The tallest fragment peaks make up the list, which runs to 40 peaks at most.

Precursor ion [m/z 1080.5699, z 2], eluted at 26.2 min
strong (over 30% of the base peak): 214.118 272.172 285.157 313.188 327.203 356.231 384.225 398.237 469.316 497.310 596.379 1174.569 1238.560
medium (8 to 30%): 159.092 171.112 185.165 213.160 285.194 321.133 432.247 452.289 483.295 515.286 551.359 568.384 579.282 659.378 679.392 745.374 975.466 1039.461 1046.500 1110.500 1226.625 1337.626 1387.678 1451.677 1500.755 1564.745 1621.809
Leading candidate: IVGGVAVINVGAATETEM(+15.99)K(+27.99)EK 85%
Elemental formula: C92H158N24O33S
Monoisotopic mass: 2159.1144 Da
Mass error: +5.0 ppm
Share of listed intensity explained: 72%
Bond coverage: 11 of 20
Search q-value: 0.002
Species: Nitrospira moscoviensis
Precursor neutral mass: 2159.125 Da
Order not shown by the fragments: I1-V2, V5-A6, G11-A12, T14-E17, K19-K21
What each peak is:
| m/z | ion |
|---|---|
| 432.247 | y3 +K(+27.99)EK |
| 579.282 | y4 +M(+15.99) |
| 1039.461 | y8 |
| 1110.500 | y9 +A |
| 1238.560 | y11 +GA |
| 1337.626 | y12 +V |
| 1451.677 | y13 +N |
| 1564.745 | y14 +I |
| 213.160 | b2 +IV |
| 327.203 | b4 +GG |
| 497.310 | b6 +VA |
| 596.379 | b7 +V |
| 515.286 | y4-CH4SO |
| 745.374 | y6-CH4SO |
| 975.466 | y8-CH4SO |
| 1046.500 | y9-CH4SO |
| 1174.569 | y11-CH4SO |
| 1387.678 | y13-CH4SO |
| 1500.755 | y14-CH4SO |
| 185.165 | a2 |
| 469.316 | a6 |
| 568.384 | a7 |
| 214.118 | int VGG |
| 285.157 | int GGVA |
| 313.188 | int VGGV |
| 384.225 | int INVG |

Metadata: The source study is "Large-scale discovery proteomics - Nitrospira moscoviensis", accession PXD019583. The sample comes from Nitrospira moscoviensis. Digestion: trypsin. Acquisition instrument: Q Exactive.